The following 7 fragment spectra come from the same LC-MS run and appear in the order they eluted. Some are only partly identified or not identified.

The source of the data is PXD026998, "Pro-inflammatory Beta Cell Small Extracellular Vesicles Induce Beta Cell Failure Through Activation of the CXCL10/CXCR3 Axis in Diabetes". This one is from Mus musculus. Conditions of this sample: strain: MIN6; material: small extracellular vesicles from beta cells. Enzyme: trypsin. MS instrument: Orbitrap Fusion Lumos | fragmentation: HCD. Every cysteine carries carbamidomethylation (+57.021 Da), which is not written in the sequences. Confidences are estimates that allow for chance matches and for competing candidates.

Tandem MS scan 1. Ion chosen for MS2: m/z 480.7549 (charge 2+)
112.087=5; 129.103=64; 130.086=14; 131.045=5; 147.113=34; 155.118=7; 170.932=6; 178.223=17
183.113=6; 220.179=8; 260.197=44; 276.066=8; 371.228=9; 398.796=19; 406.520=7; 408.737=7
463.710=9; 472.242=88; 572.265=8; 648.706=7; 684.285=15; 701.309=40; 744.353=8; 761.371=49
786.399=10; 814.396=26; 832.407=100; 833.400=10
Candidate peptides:
#1 KANEEELK (prob. 99%)
Monoisotopic mass: 959.4924 Da
Matched intensity: 82%
From protein: 26S proteasome non-ATPase regulatory subunit 6 (Psmd6, Q99JI4)
Observed mass: 959.495 Da
Fragment matches: y1 (147.113), y2 (260.197), y6 (761.371), y7 (832.407), b5 (572.265), b6 (701.309), b7 (814.396), y1-H2O (129.103), y1-NH3 (130.086), y3-H2O (371.228), y6-NH3 (744.353), b2-NH3 (183.113), b6-NH3 (684.285), a7 (786.399), prec-NH3²⁺ (472.242)

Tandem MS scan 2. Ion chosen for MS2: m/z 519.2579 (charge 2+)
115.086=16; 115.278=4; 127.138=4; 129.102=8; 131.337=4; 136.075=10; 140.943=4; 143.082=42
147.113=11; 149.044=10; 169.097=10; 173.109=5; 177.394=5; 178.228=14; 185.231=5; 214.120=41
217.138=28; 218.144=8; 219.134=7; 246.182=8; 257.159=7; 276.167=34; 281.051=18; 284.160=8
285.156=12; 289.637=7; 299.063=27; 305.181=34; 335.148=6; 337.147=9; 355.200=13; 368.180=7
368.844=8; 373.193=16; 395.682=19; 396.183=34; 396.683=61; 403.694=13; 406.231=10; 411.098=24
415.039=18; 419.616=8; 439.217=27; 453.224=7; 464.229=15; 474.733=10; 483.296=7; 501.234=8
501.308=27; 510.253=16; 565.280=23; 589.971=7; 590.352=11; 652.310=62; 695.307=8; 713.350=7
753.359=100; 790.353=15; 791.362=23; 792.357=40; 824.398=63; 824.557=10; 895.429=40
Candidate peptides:
#1 AAAAENTFSR (prob. 80%)
#2 other (prob. 20%)
Observed mass: 1036.501 Da
Fragment matches: y6 (753.359), y7 (824.398), y8 (895.429), b2 (143.082), b3 (214.120), b4 (285.156), y6-H2O²⁺ (368.180), y7-H2O²⁺ (403.694), y8-H2O²⁺ (439.217), y9-H2O²⁺ (474.733), b5-H2O (396.183), a2 (115.086), prec-H2O²⁺ (510.253)

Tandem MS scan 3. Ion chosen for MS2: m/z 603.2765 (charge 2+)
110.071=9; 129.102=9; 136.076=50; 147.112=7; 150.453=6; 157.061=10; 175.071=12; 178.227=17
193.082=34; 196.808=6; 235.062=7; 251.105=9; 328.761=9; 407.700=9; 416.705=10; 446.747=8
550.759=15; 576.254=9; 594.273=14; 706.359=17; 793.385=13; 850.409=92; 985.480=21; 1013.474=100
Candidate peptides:
#1 RPSTYTSGYSS (prob. 99%)
Monoisotopic mass: 1204.5360 Da
Matched intensity: 78%
From protein: Protein dispatched homolog 2 (Disp2, Q8CIP5)
Observed mass: 1204.538 Da
Fragment matches: y2 (193.082), b6 (706.359), b7 (793.385), b8 (850.409), b9 (1013.474), b10²⁺ (550.759), y2-H2O (175.071), b8-H2O²⁺ (416.705), a9 (985.480), prec-H2O²⁺ (594.273), int(YS) (251.105), immonium Y (136.076)

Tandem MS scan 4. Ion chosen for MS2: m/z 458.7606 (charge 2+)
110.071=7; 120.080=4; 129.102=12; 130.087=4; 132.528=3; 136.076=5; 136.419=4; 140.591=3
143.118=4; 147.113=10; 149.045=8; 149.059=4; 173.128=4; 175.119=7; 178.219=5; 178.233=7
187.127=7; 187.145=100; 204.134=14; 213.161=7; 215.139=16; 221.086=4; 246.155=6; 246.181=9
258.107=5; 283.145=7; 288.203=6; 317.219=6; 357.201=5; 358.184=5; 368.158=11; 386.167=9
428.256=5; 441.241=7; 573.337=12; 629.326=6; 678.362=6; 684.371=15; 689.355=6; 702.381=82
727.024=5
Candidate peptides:
#1 TIEQQIGK (prob. 98%)
Monoisotopic mass: 915.5025 Da
Matched intensity: 67%
From protein: Copper-transporting ATPase 1 (Atp7a, Q64430)
Observed mass: 915.507 Da
Fragment matches: y1 (147.113), y2 (204.134), y3 (317.219), y5 (573.337), y6 (702.381), b2 (215.139), y1-H2O (129.102), y1-NH3 (130.087), y4-NH3 (428.256), y6-H2O (684.371), a2 (187.145), int(EQ) (258.107), int(EQQ-H2O) (368.158), int(EQQ) (386.167)

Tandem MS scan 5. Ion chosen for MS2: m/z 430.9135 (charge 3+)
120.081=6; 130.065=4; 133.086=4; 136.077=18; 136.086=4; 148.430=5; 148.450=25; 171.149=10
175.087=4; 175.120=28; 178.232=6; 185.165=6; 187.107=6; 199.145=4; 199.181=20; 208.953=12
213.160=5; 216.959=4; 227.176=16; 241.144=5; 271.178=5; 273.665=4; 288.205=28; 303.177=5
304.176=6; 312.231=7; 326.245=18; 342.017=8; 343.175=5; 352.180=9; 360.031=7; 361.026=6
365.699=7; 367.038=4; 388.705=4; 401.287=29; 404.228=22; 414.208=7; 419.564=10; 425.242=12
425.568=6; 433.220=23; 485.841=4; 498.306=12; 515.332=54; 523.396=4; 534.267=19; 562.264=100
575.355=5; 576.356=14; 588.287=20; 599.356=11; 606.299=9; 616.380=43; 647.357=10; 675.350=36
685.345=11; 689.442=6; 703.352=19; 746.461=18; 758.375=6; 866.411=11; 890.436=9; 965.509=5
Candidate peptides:
#1 RFEELTNLIR (prob. 99%)
Monoisotopic mass: 1289.7092 Da
Matched intensity: 54%
From protein: Eukaryotic translation initiation factor 3 subunit C (Eif3c, Q8R1B4)
Observed mass: 1289.719 Da
Fragment matches: y1 (175.120), y2 (288.205), y3 (401.287), y4 (515.332), y5 (616.380), b2 (304.176), b3 (433.220), b4 (562.264), b5 (675.350), b6²⁺ (388.705), b7 (890.436), y2-NH3 (271.178), y4-NH3 (498.306), y5-NH3 (599.356), a4 (534.267), a5 (647.357), int(LI-CO) (199.181), int(LI) (227.176), immonium F (120.081)

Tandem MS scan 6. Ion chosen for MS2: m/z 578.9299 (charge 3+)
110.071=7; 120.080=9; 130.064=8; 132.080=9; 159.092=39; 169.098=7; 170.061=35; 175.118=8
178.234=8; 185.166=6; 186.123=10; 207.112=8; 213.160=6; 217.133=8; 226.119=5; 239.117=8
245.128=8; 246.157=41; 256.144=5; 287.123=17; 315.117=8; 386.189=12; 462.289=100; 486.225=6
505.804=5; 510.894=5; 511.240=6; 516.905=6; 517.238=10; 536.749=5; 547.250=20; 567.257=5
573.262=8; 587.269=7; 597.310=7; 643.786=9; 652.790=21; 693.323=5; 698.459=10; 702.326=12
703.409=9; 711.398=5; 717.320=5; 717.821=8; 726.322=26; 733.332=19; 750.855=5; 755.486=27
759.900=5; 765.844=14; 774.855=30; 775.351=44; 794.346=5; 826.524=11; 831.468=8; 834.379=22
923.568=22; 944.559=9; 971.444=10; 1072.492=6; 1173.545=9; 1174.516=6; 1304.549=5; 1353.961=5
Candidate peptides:
#1 WPFMTTHTWGEDAR (prob. 99%)
Monoisotopic mass: 1733.7620 Da
Matched intensity: 51%
From protein: Neuroendocrine convertase 2 (Pcsk2, P21661)
Observed mass: 1733.768 Da
Fragment matches: y1 (175.118), y2 (246.157), y5 (547.250), y6 (733.332), y7 (834.379), y8 (971.444), y8²⁺ (486.225), y9 (1072.492), y9²⁺ (536.749), y10 (1173.545), y10²⁺ (587.269), y11 (1304.549), y11²⁺ (652.790), y12²⁺ (726.322), y13²⁺ (774.855), y13³⁺ (516.905), y11-H2O²⁺ (643.786), y12-H2O²⁺ (717.320), y12-NH3²⁺ (717.821), y13-H2O²⁺ (765.844), a2 (256.144), prec-NH3³⁺ (573.262), int(PF-CO) (217.133), int(TH) (239.117), int(PF) (245.128), immonium H (110.071), immonium F (120.080), immonium W (159.092), y13³⁺+i (517.238), y13²⁺+i (775.351)
Probably mixed in: FSPAGPILSIR, 2+, precursor 579.34. Ions: y6 (698.459), y7 (755.486), y8 (826.524), y9 (923.568)

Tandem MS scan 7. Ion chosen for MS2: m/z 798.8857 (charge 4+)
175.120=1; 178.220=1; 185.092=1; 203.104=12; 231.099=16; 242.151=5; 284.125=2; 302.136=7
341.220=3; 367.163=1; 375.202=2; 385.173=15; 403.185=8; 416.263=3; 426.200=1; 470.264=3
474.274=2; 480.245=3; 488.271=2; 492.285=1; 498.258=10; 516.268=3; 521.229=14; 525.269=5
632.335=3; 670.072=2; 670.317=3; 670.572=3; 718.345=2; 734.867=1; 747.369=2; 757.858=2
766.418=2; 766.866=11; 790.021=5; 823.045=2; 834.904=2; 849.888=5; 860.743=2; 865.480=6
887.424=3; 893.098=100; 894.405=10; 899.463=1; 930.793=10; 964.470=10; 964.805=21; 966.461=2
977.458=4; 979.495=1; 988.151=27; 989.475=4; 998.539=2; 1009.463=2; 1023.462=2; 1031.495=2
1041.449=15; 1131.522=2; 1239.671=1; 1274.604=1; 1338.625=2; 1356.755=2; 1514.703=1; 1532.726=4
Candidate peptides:
#1 TEATIPLVPGRDEDFVGRDDFDDTDQLR (prob. 99%)
Monoisotopic mass: 3191.5007 Da
Matched intensity: 67%
From protein: NEDD4 family-interacting protein 1 (Ndfip1, Q8R0W6)
Observed mass: 3191.514 Da
Fragment matches: y1 (175.120), y3 (416.263), y5 (632.335), y6 (747.369), y8 (1009.463), y14²⁺ (849.888), y20³⁺ (790.021), y21³⁺ (823.045), y22³⁺ (860.743), y23³⁺ (893.098), y24³⁺ (930.793), y25³⁺ (964.470), y26³⁺ (988.151), b2 (231.099), b3 (302.136), b4 (403.185), b5 (516.268), b17²⁺ (899.463), b3-H2O (284.125), b4-H2O (385.173), b5-H2O (498.258), a2 (203.104), a5 (488.271), y25³⁺+i (964.805)
Probably mixed in: GAIVPAQEVPPPTVPM[+15.9949]DYSWAR, 3+, precursor 799.74. Ions: b3 (242.151), b4 (341.220), b8 (766.418), b9 (865.480), y8 (1041.449), y11 (1338.625), b14 (1356.755), y13 (1532.726)